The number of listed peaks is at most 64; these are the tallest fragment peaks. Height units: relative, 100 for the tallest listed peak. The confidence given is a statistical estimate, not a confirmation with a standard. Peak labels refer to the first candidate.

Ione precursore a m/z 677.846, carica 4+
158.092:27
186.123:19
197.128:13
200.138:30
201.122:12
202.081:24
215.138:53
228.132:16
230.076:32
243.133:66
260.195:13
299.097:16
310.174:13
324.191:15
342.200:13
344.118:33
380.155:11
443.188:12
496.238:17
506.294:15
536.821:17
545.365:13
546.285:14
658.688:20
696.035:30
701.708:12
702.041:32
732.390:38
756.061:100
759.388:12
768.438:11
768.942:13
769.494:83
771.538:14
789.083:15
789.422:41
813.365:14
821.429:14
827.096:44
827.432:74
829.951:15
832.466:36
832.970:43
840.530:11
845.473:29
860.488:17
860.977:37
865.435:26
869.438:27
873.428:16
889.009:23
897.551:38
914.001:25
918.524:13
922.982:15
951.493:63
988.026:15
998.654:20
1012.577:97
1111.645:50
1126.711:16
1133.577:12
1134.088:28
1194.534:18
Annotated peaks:
m/z 310.174: y2+ +YK
m/z 506.294: y4+ +PV
m/z 732.390: y6+ +PE
m/z 860.488: y7+ +K
m/z 536.821: y9++ +LV
m/z 845.473: y14++
m/z 914.001: y15++ +H
m/z 658.688: y16+++ +F
m/z 701.708: y17+++ +E
m/z 1133.577: y18++ +Y
m/z 756.061: y18+++
m/z 789.083: y19+++ +V
m/z 827.096: y20+++ +N
m/z 865.435: y21+++ +D
m/z 230.076: b2+ +(cam)-GD
m/z 344.118: b3+ +N
m/z 443.188: b4+ +V
m/z 202.081: a2+
m/z 342.200: internal LDL
m/z 789.422: y19+++ 13C
m/z 827.432: y20+++ 13C
m/z 1134.088: y18++ 13C
Assignment: (cam)-GDNVYEFHLEFLDLVKPEPVYK
Posterior probability: 65%
Other possibilities: GD(cam)NVYEFHLEFLDLVKPEPVYK - 20%
The peaks do not settle the modification site.
Protein: Very-long-chain (3R)-3-hydroxyacyl-CoA dehydratase 3 (HACD3, Q9P035)
Protein's organism: Homo sapiens

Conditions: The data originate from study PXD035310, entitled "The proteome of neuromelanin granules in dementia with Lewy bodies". organism=Homo sapiens. Peptides were generated by digestion with trypsin. Instrument used: Orbitrap Fusion Lumos. Fragmentation used: HCD.